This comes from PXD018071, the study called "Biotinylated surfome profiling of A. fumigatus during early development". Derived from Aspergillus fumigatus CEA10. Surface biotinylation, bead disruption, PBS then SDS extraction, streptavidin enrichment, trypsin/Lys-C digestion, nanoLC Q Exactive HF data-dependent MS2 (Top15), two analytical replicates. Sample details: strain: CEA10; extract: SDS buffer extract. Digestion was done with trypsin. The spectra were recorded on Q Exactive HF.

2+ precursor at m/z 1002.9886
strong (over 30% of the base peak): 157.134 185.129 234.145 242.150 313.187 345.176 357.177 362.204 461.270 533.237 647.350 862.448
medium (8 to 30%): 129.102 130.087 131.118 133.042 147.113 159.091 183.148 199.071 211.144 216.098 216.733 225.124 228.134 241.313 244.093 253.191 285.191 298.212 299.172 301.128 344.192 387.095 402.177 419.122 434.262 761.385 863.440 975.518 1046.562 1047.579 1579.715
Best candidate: AIIQDC[Carbamidomethyl]EEALTNWVQSK (0.99)
PTMs: carbamidomethylation on C6
Theoretical neutral mass: 2003.9622 Da
Matched intensity: 75%
Cleavages seen: 12 of 16
Protein's organism: Aspergillus fumigatus
Observed mass: 2003.963 Da
Explained peaks: 129.102 y1-H2O, 130.087 y1-NH3, 133.042 imm. C(cam), 147.113 y1, 157.134 a2, 159.091 imm. W, 185.129 b2, 216.098 int(TN), 228.134 int(VQ), 234.145 y2, 242.150 int(IQ), 244.093 int(QD), 298.212 b3, 301.128 int(NW), 344.192 y3-H2O, 345.176 y3-NH3, 357.177 int(IQD), 362.204 y3, 402.177 int(TNW), 419.122 int(C[Carbamidomethyl]EE), 461.270 y4, 647.350 y5, 761.385 y6, 862.448 y7, 975.518 y8, 1046.562 y9, 1579.715 y13